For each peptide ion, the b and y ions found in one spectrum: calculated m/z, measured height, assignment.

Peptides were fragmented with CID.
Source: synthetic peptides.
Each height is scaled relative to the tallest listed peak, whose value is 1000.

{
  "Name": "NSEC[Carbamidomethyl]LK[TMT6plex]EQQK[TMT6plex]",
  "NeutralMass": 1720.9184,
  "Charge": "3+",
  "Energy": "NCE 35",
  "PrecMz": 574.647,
  "data": [[202.082, 70, "b2"], [252.671, 40, "y2 2+"], [316.700, 70, "y3 2+"], [331.125, 110, "b3"], [376.276, 800, "y1"], [381.221, 160, "y4 2+"], [481.252, 490, "b6 2+"], [491.155, 100, "b4"], [504.334, 1000, "y2"], [545.774, 320, "b7 2+"], [559.850, 700, "y5 2+"], [604.240, 70, "b5"], [609.803, 590, "b8 2+"], [616.392, 330, "y6 2+"], [632.393, 390, "y3"], [673.832, 520, "b9 2+"], [696.408, 650, "y7 2+"], [760.929, 150, "y8 2+"], [761.435, 590, "y4"], [804.445, 40, "y9 2+"], [961.497, 60, "b6"], [1090.540, 50, "b7"]]
}

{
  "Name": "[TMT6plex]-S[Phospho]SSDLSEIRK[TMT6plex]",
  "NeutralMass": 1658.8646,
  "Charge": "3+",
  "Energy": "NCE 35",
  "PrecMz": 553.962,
  "data": [[323.234, 430, "y3 2+"], [376.276, 100, "y1"], [387.755, 20, "y4 2+"], [397.169, 40, "b1"], [431.271, 40, "y5 2+"], [484.201, 10, "b2"], [487.813, 1000, "y6 2+"], [532.377, 90, "y2"], [545.327, 160, "y7 2+"], [571.233, 10, "b3"], [588.843, 200, "y8 2+"], [632.359, 150, "y9 2+"], [642.805, 50, "b9 2+"], [645.461, 10, "y3"], [686.260, 190, "b4"], [799.344, 20, "b5"], [1015.418, 20, "b7"]]
}

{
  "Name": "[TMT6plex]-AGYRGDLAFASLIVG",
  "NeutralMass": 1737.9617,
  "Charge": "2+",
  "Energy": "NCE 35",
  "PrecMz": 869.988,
  "data": [[590.819, 30, "b9 2+"], [626.338, 60, "b10 2+"], [669.854, 280, "b11 2+"], [677.393, 20, "b4"], [691.377, 10, "y13 2+"], [726.396, 620, "b12 2+"], [734.415, 20, "b5"], [777.451, 10, "y8"], [782.938, 1000, "b13 2+"], [832.472, 710, "b14 2+"], [849.442, 60, "b6"], [962.526, 10, "b7"], [1033.563, 20, "b8"], [1180.631, 10, "b9"], [1251.668, 30, "b10"], [1338.700, 10, "b11"], [1451.784, 30, "b12"], [1564.869, 20, "b13"]]
}

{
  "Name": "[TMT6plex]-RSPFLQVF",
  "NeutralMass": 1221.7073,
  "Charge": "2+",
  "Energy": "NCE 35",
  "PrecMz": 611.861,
  "data": [[265.155, 30, "y2"], [359.216, 20, "b4 2+"], [386.271, 30, "b1"], [415.758, 60, "b5 2+"], [473.303, 20, "b2"], [479.787, 1000, "b6 2+"], [506.297, 10, "y4"], [529.321, 470, "b7 2+"], [717.424, 30, "b4"], [750.419, 20, "y6"], [830.509, 90, "b5"], [958.567, 150, "b6"], [1057.636, 20, "b7"]]
}

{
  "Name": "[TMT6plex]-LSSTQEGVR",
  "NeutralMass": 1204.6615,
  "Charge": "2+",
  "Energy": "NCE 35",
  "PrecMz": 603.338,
  "data": [[175.119, 107, "y1"], [230.629, 464, "y4 2+"], [274.187, 18, "y2"], [331.209, 661, "y3"], [343.254, 268, "b1"], [345.182, 36, "y6 2+"], [430.286, 214, "b2"], [432.215, 107, "y8 2+"], [460.251, 89, "y4"], [517.318, 143, "b3"], [588.310, 303, "y5"], [618.366, 179, "b4"], [689.358, 89, "y6"], [746.425, 303, "b5"], [776.390, 179, "y7"], [863.422, 821, "y8"], [875.467, 1000, "b6"], [932.489, 393, "b7"], [1031.557, 428, "b8"]]
}

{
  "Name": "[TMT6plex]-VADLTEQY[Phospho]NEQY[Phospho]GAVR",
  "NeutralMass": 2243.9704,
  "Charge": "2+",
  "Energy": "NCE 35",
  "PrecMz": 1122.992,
  "data": [[329.239, 100, "b1"], [345.224, 20, "y3"], [400.276, 170, "b2"], [402.246, 110, "y4"], [515.303, 1000, "b3"], [628.387, 240, "b4"], [630.228, 30, "y9 2+"], [645.276, 110, "y5"], [694.258, 20, "y10 2+"], [729.434, 240, "b5"], [758.779, 30, "y11 2+"], [773.334, 30, "y6"], [809.303, 30, "y12 2+"], [858.477, 330, "b6"], [865.845, 40, "y13 2+"], [902.377, 50, "y7"], [923.358, 20, "y14 2+"], [958.877, 240, "y15 2+"], [986.536, 200, "b7"], [1016.420, 360, "y8"], [1229.565, 180, "b8"], [1259.449, 120, "y9"], [1343.608, 100, "b9"], [1387.508, 10, "y10"], [1472.651, 130, "b10"], [1600.709, 110, "b11"], [1617.598, 180, "y12"], [1730.682, 380, "y13"], [1843.739, 30, "b12"], [1845.709, 60, "y14"], [1900.760, 80, "b13"], [1916.746, 90, "y15"], [1971.798, 20, "b14"]]
}